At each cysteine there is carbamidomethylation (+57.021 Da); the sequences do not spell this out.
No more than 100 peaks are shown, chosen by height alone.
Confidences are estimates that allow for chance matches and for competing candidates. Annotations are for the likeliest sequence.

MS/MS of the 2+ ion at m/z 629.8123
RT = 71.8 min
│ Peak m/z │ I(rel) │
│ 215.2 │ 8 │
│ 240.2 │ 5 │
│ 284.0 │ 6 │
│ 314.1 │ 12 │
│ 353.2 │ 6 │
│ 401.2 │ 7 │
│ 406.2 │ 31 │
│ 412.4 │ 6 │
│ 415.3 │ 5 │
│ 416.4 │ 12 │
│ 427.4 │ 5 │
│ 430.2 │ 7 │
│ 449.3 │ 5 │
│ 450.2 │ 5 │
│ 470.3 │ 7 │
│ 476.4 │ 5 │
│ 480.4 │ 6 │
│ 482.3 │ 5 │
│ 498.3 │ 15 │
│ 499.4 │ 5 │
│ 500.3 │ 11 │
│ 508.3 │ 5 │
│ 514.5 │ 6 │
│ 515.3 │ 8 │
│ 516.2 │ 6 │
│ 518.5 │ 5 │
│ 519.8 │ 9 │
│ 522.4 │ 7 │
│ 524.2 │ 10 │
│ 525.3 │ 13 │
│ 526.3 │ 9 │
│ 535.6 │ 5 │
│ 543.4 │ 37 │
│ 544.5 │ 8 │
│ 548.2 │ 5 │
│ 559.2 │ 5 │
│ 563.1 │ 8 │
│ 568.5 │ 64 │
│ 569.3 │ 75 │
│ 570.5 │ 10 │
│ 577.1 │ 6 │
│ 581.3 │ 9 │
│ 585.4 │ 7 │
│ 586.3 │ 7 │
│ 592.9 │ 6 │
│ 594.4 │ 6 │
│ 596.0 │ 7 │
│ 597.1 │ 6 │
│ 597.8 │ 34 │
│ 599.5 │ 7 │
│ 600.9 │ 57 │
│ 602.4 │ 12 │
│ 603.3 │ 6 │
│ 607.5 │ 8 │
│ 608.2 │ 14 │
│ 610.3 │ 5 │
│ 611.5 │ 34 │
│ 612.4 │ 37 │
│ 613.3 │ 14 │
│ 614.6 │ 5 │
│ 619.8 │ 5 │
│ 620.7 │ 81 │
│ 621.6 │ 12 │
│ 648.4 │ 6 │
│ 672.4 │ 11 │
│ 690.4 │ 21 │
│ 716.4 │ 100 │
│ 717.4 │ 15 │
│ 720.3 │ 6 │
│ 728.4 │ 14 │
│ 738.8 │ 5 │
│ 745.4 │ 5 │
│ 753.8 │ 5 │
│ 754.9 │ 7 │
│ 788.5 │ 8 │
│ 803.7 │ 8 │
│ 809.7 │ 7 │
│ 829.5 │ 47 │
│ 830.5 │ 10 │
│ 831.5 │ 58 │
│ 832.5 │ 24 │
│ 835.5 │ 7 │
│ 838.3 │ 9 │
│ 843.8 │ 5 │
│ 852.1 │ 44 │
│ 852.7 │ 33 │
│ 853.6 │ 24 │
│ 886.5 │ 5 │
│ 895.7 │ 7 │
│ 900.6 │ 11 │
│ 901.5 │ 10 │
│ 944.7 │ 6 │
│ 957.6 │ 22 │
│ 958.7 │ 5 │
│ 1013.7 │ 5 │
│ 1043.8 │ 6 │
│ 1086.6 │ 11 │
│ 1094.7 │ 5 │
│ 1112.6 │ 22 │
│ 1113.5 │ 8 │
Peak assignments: 406.2 y(3) | 569.3 y(4) | 716.4 y(5) | 829.5 y(6) | 415.3 y(6)(2+) | 957.6 y(7) | 1086.6 y(8) | 594.4 y(9)(2+) | 430.2 b(4) | 543.4 b(5) | 690.4 b(6) | 1112.6 b(9) | 525.3 b(5)-H2O | 672.4 b(6)-H2O | 835.5 b(7)-H2O | 515.3 a(5) | 620.7 precursor-H2O(2+) | 544.5 b(5) isotope | 570.5 y(4) isotope | 717.4 y(5) isotope | 830.5 y(6) isotope | 958.7 y(7) isotope | 1113.5 b(9) isotope
Possible identities:
1) ATEQLFYCVK (confidence 99%)
Modifications: only the fixed ones | Formula: C57H87N13O17S | Calculated monoisotopic mass: 1257.6064 Da | Share of listed intensity explained: 39% | Cleavages seen: 8 of 9 | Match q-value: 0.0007 | From protein: Rv2525c-like glycoside hydrolase-like domain-containing protein (HNR31_000955, A0A7V9Z5A9) | Organism: Thermaerobacillus caldiproteolyticus | Residues the ladder does not order: C8-V9

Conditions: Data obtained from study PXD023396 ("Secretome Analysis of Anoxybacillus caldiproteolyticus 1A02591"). Sample species: Thermaerobacillus caldiproteolyticus. Recorded for this sample: strain: 1A02591; material: culture supernatant (secretome); medium: casein medium (0.3% casein, 0.2% yeast extract, artificial seawater, pH 7.5); time: 12 h growth at 55°C; extract: TCA/acetone precipitated proteins, trypsin digest; genome: JAEILW000000000. The proteins had been digested by trypsin. The instrument was LTQ Orbitrap Elite, and the fragmentation method was CID. Fragments were measured at unit resolution, so match them within 0.5 m/z.